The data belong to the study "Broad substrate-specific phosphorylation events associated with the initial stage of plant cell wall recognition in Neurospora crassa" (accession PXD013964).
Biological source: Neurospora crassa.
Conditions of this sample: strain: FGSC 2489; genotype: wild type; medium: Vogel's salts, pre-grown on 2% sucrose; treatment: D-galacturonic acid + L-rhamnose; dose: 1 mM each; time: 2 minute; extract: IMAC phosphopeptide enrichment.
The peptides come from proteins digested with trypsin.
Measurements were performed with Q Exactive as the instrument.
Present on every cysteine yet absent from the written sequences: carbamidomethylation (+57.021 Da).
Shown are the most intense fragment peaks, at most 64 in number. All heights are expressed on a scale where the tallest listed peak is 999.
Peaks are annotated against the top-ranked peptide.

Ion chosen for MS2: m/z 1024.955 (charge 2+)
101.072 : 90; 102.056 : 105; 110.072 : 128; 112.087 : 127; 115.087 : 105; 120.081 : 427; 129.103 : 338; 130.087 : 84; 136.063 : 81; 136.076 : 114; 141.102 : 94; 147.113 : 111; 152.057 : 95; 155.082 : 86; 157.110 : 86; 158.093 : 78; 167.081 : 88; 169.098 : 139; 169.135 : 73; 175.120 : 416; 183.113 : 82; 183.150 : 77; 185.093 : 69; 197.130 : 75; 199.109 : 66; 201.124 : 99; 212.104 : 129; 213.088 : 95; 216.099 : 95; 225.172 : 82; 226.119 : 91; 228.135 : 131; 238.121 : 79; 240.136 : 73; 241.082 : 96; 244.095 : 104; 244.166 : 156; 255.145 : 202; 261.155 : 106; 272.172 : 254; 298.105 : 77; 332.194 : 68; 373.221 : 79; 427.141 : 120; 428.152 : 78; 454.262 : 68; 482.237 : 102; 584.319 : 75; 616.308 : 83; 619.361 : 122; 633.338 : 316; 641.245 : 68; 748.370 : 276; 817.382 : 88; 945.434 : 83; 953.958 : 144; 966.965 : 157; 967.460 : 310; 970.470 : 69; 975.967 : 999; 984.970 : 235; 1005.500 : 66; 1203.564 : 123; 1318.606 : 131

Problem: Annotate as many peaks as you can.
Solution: y1 = 175.12, y2 = 272.17, y3 = 373.22, y5 = 619.36, y8 = 1005.50, b5 = 633.34, b6 = 748.37, y1-H2O = 157.11, y1-NH3 = 158.09, y2-NH3 = 255.15, y10-H3PO4 = 1203.56, y11-H3PO4 = 1318.61, b5-NH3 = 616.31, b7-H3PO4 = 817.38, precursor-H3PO4^2 = 975.97, VT-H2O internal = 183.11, TP internal = 199.11, VT internal = 201.12, imm. Q = 101.07, imm. E = 102.06, imm. R-NH3 = 112.09, imm. F = 120.08

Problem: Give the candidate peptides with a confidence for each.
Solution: RITFDDS[Phospho]EQEEFVTPR
Estimated confidence: confident
Other candidates: none

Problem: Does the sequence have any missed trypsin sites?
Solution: 1 missed, following R1.

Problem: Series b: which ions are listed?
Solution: b5 and b6.